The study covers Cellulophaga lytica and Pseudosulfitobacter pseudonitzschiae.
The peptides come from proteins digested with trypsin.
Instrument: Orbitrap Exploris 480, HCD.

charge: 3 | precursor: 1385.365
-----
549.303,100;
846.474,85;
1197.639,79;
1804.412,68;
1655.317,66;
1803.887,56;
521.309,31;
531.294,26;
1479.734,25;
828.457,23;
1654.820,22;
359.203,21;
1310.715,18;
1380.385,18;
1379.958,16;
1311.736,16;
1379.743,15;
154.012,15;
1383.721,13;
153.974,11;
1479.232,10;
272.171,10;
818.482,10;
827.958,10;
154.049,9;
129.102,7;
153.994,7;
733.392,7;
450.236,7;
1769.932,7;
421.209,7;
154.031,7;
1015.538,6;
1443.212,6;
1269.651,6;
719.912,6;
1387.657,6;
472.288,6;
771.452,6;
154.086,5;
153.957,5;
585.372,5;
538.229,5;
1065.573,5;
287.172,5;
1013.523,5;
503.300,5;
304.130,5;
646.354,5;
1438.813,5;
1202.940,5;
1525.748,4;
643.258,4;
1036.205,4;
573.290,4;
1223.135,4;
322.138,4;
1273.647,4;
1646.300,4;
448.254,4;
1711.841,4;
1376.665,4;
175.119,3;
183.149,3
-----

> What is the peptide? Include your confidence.
KGTYVPSIPYYNPETGEEVFIDSEKLPSNQWLISPR
Reliability: 0.99
Lower-ranked matches: none

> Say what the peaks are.
y1	175.119
y2	272.171
b3	287.172
int GTY-H2O	304.130
int GTY	322.138
y3	359.203
int GTYV	421.209
b4	450.236
y4	472.288
a5	521.309
b5-H2O	531.294
int PYYN	538.229
b5	549.303
y5	585.372
int PETGEE	643.258
b6	646.354
y12(2+)	719.912
b7	733.392
y6	771.452
a8	818.482
y14(2+)	827.958
b8-H2O	828.457
b8	846.474
y17(2+)	1015.538
y10	1197.639
b11	1269.651
y11	1310.715
y12	1438.813
y25(2+)	1443.212
b26(2+)	1479.232
b26(2+) M+1	1479.734
y28-NH3(2+)	1646.300
y28(2+)	1654.820
y28(2+) M+1	1655.317
y15	1769.932

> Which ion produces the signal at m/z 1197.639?
The ion y10 gives the peak at m/z 1197.639; it corresponds to the last 10 residues (PSNQWLISPR), charge 1+.

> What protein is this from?
TonB-dependent receptor plug (Celly_0308, F0RHN4, Cellulophaga lytica), residues 618 to 653.

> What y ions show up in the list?
y1, y2, y3, y4, y5, y6, y10, y11, y12, y14, y15, y17, y25 and y28.

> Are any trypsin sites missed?
2 in total, after K1 and K25.